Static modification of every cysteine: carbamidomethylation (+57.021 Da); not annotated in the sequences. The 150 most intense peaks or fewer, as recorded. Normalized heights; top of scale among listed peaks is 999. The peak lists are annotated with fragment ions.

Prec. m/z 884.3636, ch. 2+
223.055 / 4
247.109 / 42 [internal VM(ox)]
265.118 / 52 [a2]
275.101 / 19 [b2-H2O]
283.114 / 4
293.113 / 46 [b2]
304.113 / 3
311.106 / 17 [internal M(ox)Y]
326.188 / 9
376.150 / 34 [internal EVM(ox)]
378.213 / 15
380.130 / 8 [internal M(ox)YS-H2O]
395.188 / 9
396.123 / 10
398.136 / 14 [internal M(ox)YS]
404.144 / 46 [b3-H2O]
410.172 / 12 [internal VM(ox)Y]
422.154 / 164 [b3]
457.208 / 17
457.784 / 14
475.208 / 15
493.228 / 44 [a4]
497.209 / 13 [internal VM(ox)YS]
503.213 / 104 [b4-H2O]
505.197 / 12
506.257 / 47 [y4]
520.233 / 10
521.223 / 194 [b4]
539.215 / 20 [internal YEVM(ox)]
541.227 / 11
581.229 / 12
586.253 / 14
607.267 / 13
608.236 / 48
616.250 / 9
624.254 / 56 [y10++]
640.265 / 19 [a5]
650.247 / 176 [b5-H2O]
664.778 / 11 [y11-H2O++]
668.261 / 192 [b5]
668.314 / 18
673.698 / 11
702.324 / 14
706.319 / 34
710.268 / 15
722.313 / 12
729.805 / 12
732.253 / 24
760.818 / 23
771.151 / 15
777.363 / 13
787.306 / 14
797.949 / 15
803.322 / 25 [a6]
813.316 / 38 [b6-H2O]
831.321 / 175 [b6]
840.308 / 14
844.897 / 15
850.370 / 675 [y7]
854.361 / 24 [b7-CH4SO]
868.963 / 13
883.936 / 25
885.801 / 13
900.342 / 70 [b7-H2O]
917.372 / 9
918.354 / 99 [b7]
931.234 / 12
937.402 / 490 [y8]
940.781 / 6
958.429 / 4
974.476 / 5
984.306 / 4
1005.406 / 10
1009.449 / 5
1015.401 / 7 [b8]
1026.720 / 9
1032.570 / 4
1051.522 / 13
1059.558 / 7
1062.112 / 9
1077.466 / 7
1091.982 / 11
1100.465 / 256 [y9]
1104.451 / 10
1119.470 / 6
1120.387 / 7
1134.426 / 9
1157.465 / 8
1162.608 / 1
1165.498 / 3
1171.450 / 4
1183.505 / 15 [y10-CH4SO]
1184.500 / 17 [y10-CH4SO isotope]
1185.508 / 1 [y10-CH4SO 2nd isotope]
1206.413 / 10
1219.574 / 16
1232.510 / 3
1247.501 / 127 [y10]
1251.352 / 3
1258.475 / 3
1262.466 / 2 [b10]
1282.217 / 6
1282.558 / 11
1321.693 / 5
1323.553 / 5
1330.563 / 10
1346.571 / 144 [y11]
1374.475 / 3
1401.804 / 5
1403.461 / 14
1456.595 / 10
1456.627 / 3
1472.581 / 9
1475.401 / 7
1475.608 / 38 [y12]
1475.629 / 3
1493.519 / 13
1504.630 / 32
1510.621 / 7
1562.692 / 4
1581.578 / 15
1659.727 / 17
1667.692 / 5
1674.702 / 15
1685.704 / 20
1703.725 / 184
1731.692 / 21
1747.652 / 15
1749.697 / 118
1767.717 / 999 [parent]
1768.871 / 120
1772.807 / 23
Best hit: EYEVM(ox)YSPSCETTR
Match confidence: 0.99
Modified residues: oxidation on M5 | Elemental formula: C73H110N18O29S2 | Monoisotopic mass: 1766.7128 Da | Intensity explained: 76% | Cleavages seen: 8 of 13 | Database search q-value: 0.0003 | Species: Mus musculus | Neutral mass: 1766.713 Da | Order taken from the database: E1-Y2, S9-C10, E11-R14

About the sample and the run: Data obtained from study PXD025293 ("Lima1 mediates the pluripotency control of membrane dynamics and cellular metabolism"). The biological source of the sample is Mus musculus. Digestion was done with trypsin. What were the spectra measured on? timsTOF Pro. Note that fragments of known charge are reported as if singly charged.